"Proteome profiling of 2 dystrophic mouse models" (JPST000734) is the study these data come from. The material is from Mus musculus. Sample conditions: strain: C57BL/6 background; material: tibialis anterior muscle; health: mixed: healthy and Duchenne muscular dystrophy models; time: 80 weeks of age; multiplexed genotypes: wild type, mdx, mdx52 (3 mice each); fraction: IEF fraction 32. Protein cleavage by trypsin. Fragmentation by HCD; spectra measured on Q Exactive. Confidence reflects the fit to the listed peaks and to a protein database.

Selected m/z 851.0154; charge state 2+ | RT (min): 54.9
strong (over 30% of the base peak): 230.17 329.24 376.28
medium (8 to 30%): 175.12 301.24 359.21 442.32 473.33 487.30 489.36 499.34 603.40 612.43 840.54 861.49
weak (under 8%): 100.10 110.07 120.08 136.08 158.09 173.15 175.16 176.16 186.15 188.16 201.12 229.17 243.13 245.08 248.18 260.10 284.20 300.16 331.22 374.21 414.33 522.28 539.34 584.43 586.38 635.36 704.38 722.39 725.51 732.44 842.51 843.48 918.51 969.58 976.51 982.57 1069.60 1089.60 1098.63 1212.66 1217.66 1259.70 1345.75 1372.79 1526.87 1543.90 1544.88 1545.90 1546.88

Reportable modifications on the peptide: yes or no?
Reportable modification: yes; a TMT 6/10/11-plex tag on the N-terminus and a TMT 6/10/11-plex tag on K11.

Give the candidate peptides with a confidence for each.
{"[+229.1629]-VLGLLDEENIK[+229.1629]": "99%"}

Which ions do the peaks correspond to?
y_1 +K[+229.1629]	376.28
y_2 +I	489.36
y_3 +N	603.40
y_4 +E	732.44
y_5 +E	861.49
y_6 +D	976.51
y_7 +L	1089.60
y_9 +GL	1259.70
y_10 +L	1372.79
b_1 +[+229.1629]-V	329.24
b_2 +L	442.32
b_3 +G	499.34
b_4 +L	612.43
b_5 +L	725.51
b_6 +D	840.54
b_7 +E	969.58
b_8 +E	1098.63
b_9 +N	1212.66
y_3-NH3	586.38
y_5-H2O	843.48
a_1	301.24
a_2	414.33
a_4	584.43
precursor-NH3^2+	842.51
internal DE	245.08
internal LGL	284.20
intact tag	230.17

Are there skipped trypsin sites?
None.

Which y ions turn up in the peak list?
y1, y2, y3, y4, y5, y6, y7, y9 and y10.

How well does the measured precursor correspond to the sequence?
The calculated m/z comes out at 851.0136, for an error of +2.2 ppm.